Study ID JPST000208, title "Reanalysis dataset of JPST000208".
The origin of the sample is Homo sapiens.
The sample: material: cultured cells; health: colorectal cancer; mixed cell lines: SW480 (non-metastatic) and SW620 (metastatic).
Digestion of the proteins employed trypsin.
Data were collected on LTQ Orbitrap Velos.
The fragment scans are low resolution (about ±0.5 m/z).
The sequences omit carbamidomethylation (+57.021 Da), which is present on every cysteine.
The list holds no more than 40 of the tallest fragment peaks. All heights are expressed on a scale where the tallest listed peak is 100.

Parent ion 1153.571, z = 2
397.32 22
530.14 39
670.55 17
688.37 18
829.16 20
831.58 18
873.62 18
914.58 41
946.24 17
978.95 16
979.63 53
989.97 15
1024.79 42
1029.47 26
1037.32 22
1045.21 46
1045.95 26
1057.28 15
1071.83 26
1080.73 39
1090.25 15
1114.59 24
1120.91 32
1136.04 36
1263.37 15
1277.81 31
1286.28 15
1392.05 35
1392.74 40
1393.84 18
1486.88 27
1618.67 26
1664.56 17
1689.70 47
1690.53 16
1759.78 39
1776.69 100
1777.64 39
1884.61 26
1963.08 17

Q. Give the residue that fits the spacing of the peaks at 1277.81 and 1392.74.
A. Difference 114.93, in line with aspartate (D) (residue mass 115.03).

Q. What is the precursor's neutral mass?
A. 2305.127 Da [(m/z − 1.00728) × 2].

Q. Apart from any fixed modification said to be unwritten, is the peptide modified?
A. None to report.

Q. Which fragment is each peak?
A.
y5+	688.37
y9+	1114.59
y10+ +Y	1277.81
y11+ +D	1392.74
y14+ +PSI	1689.70
y15+ +S	1776.69
y17+ +AD	1963.08
y18++ +K	1045.95
b5+	530.14
b10+	1029.47
b12+ +YA	1263.37
b15+ +ELL	1618.67
b19++	1080.73
b4-H2O+	397.32
y7+ or b9+	914.58
y11+ 13C	1393.84
y14+ 13C	1690.53
y15+ 13C	1777.64

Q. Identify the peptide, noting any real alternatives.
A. SQKADSPSIDYAELLQHFEK
Posterior probability: 99%
Next best: nothing close

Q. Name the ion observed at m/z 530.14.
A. m/z 530.14 is assigned as b5+, that is, the first 5 residues (SQKAD), charge 1+.